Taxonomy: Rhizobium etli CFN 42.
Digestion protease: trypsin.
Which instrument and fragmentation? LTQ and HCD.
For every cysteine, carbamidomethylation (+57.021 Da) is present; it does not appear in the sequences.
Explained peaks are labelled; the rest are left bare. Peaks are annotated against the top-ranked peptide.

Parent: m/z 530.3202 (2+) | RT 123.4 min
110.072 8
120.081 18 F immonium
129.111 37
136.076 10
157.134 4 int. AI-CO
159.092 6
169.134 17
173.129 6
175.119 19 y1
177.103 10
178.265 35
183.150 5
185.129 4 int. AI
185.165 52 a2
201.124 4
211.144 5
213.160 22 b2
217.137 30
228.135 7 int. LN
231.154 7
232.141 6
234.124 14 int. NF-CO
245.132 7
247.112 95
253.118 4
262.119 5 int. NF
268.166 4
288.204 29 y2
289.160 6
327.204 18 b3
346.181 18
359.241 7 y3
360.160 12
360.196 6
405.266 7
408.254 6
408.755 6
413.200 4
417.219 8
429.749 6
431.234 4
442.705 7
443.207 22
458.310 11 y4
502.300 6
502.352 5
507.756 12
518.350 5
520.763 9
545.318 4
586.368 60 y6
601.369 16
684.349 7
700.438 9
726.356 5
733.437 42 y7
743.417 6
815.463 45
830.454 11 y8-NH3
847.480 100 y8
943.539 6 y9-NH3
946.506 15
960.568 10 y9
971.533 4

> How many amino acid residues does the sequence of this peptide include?
Residue count: 10.

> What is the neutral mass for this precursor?
The expression (m/z − 1.00728) × 2 evaluates to 1058.626 Da.

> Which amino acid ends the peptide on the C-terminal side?
Arginine (R)

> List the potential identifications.
VLNFGAVAIR
How sure: 99%

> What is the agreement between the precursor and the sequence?
The calculated value is m/z 530.3191, and the resulting error is +2.1 ppm.